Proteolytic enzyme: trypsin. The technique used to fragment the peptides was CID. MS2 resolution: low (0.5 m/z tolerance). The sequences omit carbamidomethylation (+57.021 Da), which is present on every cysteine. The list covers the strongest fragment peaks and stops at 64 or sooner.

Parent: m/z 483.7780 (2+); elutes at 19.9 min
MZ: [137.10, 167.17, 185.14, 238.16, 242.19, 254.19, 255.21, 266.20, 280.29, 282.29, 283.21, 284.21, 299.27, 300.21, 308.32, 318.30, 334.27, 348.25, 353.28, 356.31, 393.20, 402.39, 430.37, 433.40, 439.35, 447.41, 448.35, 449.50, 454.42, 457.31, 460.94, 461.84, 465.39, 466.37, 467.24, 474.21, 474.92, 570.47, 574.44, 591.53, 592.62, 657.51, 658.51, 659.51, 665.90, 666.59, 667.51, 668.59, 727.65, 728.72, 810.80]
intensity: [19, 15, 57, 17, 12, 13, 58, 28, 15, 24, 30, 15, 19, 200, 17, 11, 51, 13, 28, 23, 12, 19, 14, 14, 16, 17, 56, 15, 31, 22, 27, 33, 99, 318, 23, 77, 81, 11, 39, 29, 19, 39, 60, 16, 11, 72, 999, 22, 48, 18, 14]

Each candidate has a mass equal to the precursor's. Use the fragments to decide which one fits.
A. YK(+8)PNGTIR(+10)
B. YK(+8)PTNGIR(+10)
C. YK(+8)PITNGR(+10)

C, peptide YK(+8)PITNGR(+10).

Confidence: very high
Peak annotations:
* 185.14 = y1
* 356.31 = y3
* 457.31 = y4
* 667.51 = y6
* 334.27 = y6^2
* 300.21 = b2
* 282.29 = b2-H2O
* 283.21 = b2-NH3
* 474.92 = prec-H2O^2
* 668.59 = y6 isotope